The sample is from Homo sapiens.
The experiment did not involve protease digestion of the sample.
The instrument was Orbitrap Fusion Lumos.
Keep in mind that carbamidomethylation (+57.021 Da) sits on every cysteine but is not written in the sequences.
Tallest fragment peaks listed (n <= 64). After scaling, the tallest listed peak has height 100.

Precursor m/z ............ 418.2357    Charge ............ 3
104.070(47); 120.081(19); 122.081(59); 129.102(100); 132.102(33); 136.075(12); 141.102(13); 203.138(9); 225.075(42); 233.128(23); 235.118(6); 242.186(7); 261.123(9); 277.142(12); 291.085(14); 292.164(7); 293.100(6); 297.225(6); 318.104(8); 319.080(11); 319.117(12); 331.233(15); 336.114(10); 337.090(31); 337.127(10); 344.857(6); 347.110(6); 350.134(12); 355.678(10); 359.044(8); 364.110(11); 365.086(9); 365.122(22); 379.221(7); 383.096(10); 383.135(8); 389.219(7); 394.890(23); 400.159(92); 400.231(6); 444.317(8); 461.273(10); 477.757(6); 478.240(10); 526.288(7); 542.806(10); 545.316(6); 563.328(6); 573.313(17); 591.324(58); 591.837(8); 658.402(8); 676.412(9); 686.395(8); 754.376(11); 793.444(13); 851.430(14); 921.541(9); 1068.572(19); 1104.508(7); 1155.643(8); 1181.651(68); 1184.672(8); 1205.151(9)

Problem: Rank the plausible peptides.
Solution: APYKSDFLKAL
Confidence: near certain

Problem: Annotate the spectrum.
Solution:
1181.651,y10+
132.102,y1+
120.081,Imm-F
331.233,y3+
793.444,y7+
141.102,a2+
350.134,int(SDF)
136.075,Imm-Y
542.806,y9++
461.273,y8++
921.541,y8+
203.138,y2+
444.317,y4+
389.219,int(PYK)

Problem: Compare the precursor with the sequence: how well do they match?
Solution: m/z calculated: 418.2361. Resulting error: -0.8 ppm.

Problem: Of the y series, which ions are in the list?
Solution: y1, y2, y3, y4, y7, y8, y9 and y10.

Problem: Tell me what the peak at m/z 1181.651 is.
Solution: m/z 1181.651: y10+, the last 10 residues (PYKSDFLKAL), charge 1+.

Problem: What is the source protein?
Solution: Glycolipid transfer protein (GLTP, Q9NZD2), residues 155 to 165.